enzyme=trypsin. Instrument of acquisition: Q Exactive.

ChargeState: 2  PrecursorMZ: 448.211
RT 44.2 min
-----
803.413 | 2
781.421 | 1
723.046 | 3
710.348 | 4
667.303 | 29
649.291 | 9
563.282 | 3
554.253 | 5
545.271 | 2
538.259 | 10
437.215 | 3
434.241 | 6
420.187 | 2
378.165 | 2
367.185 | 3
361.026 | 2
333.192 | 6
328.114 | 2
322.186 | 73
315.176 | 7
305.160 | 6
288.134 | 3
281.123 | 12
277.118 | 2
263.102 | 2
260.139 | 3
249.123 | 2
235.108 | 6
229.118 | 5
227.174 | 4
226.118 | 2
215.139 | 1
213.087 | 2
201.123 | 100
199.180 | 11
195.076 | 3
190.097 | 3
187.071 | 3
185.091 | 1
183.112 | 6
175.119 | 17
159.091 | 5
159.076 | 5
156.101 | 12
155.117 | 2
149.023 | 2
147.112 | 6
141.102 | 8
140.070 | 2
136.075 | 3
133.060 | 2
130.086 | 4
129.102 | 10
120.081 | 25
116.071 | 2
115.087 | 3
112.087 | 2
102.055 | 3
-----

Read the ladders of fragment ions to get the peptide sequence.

The precursor ion at m/z 448.211 carries charge 2+, so its neutral mass is 894.407 Da.

The y series goes from the C-terminus, and its starting value is water plus a proton (19.018):
y1 175.119: +156.101 = R
y2 322.186: +147.067 = F
y3 437.215: +115.029 = D
y4 538.259: +101.044 = T
y5 667.303: +129.044 = E
MH+ exceeds the last y ion by 228.11, corresponding to tentatively D + L/I, or E + V, or M + P, order unknown

Result: <228.11>ETDFR, incomplete where a mass is shown.

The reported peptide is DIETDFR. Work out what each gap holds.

228.11 Da is DI, whose residues add up to 228.111.
Peptide mass: 894.408 Da (calculated).

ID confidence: 0.99
Ions assigned:
- 201.12: a2
- 322.19: y2
- 667.30: y5
- 120.08: imm. F
- 175.12: y1
- 538.26: y4
- 649.29: y5-H2O
- 305.16: y2-NH3
- 235.11: internal DF-CO
- 229.12: b2
- 437.22: y3
- 102.06: imm. E
- 263.10: internal DF
- 420.19: y3-NH3
- 112.09: imm. R-NH3